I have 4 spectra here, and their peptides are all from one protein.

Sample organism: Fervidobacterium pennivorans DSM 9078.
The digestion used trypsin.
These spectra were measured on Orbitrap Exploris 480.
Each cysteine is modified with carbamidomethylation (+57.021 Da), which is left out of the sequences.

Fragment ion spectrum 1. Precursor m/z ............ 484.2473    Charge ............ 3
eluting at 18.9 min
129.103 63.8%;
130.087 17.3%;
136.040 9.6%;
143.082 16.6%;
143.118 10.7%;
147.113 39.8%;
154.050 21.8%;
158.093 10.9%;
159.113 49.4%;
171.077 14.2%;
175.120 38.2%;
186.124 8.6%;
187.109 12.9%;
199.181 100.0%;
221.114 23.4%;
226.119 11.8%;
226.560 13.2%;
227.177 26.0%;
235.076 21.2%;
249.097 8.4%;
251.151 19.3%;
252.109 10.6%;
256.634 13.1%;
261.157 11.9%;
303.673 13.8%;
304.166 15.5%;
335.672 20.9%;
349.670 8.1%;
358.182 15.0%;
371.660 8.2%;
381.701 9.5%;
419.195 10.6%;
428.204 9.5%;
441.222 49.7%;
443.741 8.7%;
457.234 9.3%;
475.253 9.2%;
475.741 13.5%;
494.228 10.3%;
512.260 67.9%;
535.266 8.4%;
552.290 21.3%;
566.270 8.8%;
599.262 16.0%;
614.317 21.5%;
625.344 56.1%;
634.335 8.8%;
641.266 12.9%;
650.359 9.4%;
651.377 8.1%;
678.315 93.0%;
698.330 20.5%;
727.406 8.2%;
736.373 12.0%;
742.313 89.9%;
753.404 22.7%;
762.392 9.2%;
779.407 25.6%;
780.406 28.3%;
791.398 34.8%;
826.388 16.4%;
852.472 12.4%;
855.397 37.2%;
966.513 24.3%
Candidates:
1. SM[Oxidation]LHNVQLAHER | 99%
Peak identities:
158.093	y1-NH3
171.077	b2-CH4SO
175.120	y1
221.114	y3 2+
235.076	b2
256.634	y4 2+
304.166	y2
349.670	b6 2+
441.222	y3
475.253	y8-NH3 2+
512.260	y4
535.266	b5-CH4SO
552.290	y9 2+
599.262	b5
625.344	y5
634.335	b6-CH4SO
698.330	b6
736.373	y6-NH3
753.404	y6
762.392	b7-CH4SO
826.388	b7
852.472	y7
966.513	y8

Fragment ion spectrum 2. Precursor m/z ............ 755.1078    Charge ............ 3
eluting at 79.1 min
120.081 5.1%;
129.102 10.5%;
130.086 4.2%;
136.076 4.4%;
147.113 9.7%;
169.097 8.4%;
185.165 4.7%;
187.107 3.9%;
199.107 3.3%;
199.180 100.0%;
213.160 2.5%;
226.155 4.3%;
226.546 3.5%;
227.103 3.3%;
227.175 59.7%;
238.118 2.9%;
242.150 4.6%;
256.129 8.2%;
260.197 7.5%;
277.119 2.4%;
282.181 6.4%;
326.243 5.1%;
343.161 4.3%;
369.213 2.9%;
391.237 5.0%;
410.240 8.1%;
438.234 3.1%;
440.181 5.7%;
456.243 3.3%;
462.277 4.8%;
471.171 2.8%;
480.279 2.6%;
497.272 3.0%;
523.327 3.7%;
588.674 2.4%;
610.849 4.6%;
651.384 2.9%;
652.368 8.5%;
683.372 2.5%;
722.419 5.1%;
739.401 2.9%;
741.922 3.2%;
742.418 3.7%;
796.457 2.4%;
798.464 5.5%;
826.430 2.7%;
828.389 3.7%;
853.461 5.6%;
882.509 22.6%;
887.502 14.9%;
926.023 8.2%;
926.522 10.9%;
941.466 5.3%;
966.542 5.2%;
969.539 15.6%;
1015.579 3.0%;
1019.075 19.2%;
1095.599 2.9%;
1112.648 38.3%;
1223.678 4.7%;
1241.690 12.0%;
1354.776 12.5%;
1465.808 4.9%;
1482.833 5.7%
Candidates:
1. LIVSSPALQLEPKPSQIAMLK | 99%
Peak identities:
129.102	y1-H2O
130.086	y1-NH3
147.113	y1
169.097	internal PA
185.165	internal IV-CO
187.107	internal VS
199.107	internal EP-CO
199.180	a2
213.160	internal IV
226.155	internal PK
227.103	internal EP
227.175	b2
238.118	internal SPA-H2O
242.150	internal LQ
256.129	internal SPA
260.197	y2
282.181	internal PAL
326.243	b3
343.161	internal SSPA
369.213	internal SPAL
391.237	y3
410.240	internal PALQ
462.277	y4
497.272	internal PSQIA
523.327	internal PALQL
651.384	internal PKPSQI
652.368	internal PALQLE
741.922	y13 2+
742.418	y13 2+ 13C
798.464	y14 2+
882.509	y16 2+
887.502	y8
926.023	y17 2+
926.522	y17 2+ 13C
969.539	y18 2+
1019.075	y19 2+
1112.648	y10
1223.678	y11-H2O
1241.690	y11
1354.776	y12
1465.808	y13-NH3
1482.833	y13

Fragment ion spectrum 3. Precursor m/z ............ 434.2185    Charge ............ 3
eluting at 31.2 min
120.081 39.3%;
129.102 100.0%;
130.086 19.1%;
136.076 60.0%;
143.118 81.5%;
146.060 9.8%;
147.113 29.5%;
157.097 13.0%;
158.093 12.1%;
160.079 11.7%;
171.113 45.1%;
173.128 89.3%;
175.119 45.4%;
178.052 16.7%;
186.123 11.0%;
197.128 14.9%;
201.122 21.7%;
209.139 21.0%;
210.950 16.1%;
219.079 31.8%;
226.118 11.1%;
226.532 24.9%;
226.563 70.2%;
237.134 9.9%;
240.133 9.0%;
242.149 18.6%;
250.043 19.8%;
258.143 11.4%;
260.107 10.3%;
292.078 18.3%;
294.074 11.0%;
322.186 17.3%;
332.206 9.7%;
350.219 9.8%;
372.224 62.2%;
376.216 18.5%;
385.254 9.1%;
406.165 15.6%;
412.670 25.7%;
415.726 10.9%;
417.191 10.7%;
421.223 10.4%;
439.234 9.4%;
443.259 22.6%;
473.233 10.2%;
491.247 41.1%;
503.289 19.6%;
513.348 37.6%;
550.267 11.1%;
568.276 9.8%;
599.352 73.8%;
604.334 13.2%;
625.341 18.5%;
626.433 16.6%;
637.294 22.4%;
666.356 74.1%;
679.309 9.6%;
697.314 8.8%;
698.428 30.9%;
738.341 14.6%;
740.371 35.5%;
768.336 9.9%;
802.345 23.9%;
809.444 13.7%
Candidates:
1. KFYEELDTQK | 99%
Peak identities:
120.081	Imm-F
129.102	y1-H2O
130.086	y1-NH3
136.076	Imm-Y
147.113	y1
258.143	y2-NH3
376.216	y3
421.223	b3-H2O
439.234	b3
473.233	y4-H2O
491.247	y4
550.267	b4-H2O
568.276	b4
604.334	y5
679.309	b5-H2O
697.314	b5

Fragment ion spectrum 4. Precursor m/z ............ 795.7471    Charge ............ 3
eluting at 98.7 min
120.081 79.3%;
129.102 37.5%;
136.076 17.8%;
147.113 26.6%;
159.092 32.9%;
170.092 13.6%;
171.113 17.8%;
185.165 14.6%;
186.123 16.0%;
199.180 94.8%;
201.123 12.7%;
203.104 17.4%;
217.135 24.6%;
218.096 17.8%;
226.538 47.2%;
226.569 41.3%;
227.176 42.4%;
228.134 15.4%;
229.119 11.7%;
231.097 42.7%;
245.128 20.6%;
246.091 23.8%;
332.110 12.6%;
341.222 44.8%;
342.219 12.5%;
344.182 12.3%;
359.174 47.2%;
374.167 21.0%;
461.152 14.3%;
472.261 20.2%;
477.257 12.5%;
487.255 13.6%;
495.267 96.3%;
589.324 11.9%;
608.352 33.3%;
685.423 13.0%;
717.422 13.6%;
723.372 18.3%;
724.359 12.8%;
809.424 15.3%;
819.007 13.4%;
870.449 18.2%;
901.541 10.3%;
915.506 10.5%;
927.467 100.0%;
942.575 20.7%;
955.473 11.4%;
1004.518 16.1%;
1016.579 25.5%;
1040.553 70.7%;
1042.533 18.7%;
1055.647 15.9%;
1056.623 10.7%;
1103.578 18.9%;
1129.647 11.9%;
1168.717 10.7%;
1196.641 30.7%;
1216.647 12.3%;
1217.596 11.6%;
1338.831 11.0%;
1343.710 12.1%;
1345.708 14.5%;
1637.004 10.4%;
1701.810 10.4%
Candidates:
1. LINMLVENDFGVIGFDLPGHGK | 99%
Peak identities:
120.081	Imm-F
129.102	y1-H2O
147.113	y1
171.113	internal IG
186.123	y2-H2O
199.180	a2
201.123	internal VE-CO
218.096	internal NM-CO
227.176	b2
228.134	internal IN
229.119	internal VE
246.091	internal NM
341.222	b3
359.174	internal INM
472.261	b4
495.267	y5
608.352	y6
723.372	y7
870.449	y8
927.467	y9
1040.553	y10
1042.533	b9
1196.641	y12
1343.710	y13
1701.810	y16

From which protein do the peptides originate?
Lysophospholipase (Ferpe_0057, H9U9M6).

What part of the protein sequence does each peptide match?
LINMLVENDFGVIGFDLPGHGK (31-52), LIVSSPALQLEPKPSQIAMLK (105-125), SMLHNVQLAHER (172-183), KFYEELDTQK (209-218).

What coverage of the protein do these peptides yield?
25% of the sequence (65 out of 260 residues).